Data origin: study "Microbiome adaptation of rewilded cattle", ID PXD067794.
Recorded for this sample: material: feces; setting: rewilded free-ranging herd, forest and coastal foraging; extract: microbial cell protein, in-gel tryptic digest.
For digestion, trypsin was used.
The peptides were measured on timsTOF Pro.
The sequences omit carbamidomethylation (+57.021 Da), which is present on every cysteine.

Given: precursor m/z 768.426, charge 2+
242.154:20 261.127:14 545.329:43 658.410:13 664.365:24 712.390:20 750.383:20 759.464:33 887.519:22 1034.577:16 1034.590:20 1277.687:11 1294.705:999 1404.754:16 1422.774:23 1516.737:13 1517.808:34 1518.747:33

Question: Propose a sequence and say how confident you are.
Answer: LQPYFQTLPVTTK - very strong, 99%

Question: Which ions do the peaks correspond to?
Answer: 545.329 is y5; 658.410 is y6; 759.464 is y7; 887.519 is y8; 1034.590 is y9; 1294.705 is y11; 1422.774 is y12; 242.154 is b2; 1277.687 is y11-NH3; 1404.754 is y12-H2O; 750.383 is int. PYFQTL

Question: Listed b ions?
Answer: b2.

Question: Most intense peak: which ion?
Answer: That peak, m/z 1294.705, is y11: the last 11 residues (PYFQTLPVTTK), charge 1+.

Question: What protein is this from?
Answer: Bactericidal permeability-increasing protein (BPI, P17453), residues 212 to 224.

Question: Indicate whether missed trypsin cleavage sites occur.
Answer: Zero.